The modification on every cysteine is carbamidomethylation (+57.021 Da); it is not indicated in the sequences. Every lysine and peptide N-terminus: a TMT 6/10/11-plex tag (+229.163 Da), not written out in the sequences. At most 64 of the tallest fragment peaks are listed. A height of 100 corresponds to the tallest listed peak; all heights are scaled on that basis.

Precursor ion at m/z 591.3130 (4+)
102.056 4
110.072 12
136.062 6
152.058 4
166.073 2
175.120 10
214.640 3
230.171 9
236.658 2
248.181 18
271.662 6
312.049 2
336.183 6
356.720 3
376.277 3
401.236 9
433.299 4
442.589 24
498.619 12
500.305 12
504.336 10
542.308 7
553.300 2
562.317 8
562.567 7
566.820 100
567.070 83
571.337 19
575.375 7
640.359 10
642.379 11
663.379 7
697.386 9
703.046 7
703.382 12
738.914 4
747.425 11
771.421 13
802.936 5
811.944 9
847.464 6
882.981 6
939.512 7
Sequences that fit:
  NGVAAEVS(+79.97)PAKEENPRR, very strong
Modifications: phosphorylation on S8
Precursor error: +0.9 ppm
Cleavages seen: 10 of 16
Protein: HIRA-interacting protein 3 (HIRIP3, Q9BW71)
Neutral mass: 2361.223 Da
Order taken from the database: N1-G2, V7-S8, P9-E12, P15-R16
Annotation: 566.820 precursor-98^4, 567.070 precursor-98^4+i, 442.589 y9^3, 571.337 b4, 771.421 b6, 500.305 b3, 747.425 y11-98^2, 642.379 b5, 175.120 y1, 811.944 y12-98^2, 230.171 intact tag, 401.236 b2, 663.379 y9^2, 939.512 b8-98, 336.183 y5^2, 847.464 y13-98^2, 271.662 y4^2, 882.981 y14-98^2, 102.056 Imm-E, 214.640 y3^2

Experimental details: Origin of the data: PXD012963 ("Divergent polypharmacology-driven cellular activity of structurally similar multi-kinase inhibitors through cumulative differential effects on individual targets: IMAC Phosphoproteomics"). The sample is from Homo sapiens. Sample details: strain: NCI-H1155; material: cells; health: lung cancer cell line; dose: 1 µM; time: 3 h; extract: IMAC phosphopeptide enrichment; tmt channels: DMSO vehicle, foretinib, cabozantinib (duplicates each). Protein digestion was performed with trypsin. Instrument: Q Exactive.